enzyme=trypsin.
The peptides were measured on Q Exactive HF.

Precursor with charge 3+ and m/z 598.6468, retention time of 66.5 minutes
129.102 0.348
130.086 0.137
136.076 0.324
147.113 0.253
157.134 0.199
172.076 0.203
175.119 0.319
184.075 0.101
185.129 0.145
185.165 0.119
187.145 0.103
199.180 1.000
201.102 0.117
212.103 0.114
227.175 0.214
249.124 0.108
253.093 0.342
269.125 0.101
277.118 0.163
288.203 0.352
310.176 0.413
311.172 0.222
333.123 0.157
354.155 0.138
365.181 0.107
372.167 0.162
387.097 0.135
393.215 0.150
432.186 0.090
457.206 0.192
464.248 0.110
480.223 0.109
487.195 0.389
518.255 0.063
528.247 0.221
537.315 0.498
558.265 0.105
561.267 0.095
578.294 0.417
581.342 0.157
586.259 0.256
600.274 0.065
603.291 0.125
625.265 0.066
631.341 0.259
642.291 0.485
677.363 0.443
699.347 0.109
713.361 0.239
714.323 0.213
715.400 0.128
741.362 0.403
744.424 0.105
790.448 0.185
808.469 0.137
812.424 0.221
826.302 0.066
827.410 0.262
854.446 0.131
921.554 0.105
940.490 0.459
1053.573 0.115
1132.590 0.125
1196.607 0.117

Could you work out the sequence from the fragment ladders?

In neutral form, the 3+ precursor at m/z 598.6468 has a mass of 1792.919 Da.

The y ions, taken from the C-terminus, build up from water plus a proton (19.018):
y1 147.113: +128.095 = K
y2 310.176: +163.063 = Y
y3 457.206: +147.030 = M(+15.99)
y4 528.247: +71.041 = A
y5 642.291: +114.044 = N
y6 741.362: +99.071 = V
y7 854.446: +113.084 = L/I
y ion 1196.607: +342.161 = a gap (could be R + W, in either order)
The gap from the last y ion to the whole peptide (MH+) is 597.32, which corresponds to a stretch that the mass alone does not identify

The b series is read from the N-terminus and starts from a proton (1.007):
b2 227.175: +226.168 = tentatively L/I + L/I
b ion 713.361: +486.186 = a stretch that the mass alone does not identify
b ion 812.424: +99.063 = V
b ion 940.490: +128.066 = Q
b ion 1053.573: +113.083 = L/I

Across the two ladders, b 227.175 to the complement of y 1196.607: 371.15 = a stretch that the mass alone does not identify
Across the two ladders, b 713.361 to the complement of y 1196.607: 115.03 = D

These singly charged ions give only part of the sequence: {226.168}{371.15}DVQLVNAM(ox)YK. Leu and Ile weigh the same, so both are written L.

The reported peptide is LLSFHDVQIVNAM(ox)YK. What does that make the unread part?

226.168: LL, 226.168 by calculation
371.15: SFH, 371.159 by calculation
Its calculated mass is 1792.918 Da, and the precursor gives 1792.919.

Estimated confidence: 99%
Assignments: a2 199.18, y5 642.29, b8 940.49, y6-CH4SO 677.36, y5-CH4SO 578.29, y2 310.18, y6 741.36, internal SFHD 487.20, y1-H2O 129.10, imm Y 136.08, y1 147.11, b6 713.36, b7 812.42, y4 528.25, b2 227.18, y3 457.21, y7-CH4SO 790.45, internal SFH 372.17, internal NAM(ox) 333.12, y3-CH4SO 393.22, internal SFH-H2O 354.16, y1-NH3 130.09, y7 854.45, y10 1196.61, b9 1053.57, y4-CH4SO 464.25, internal HDVQ 480.22, y5-NH3 625.27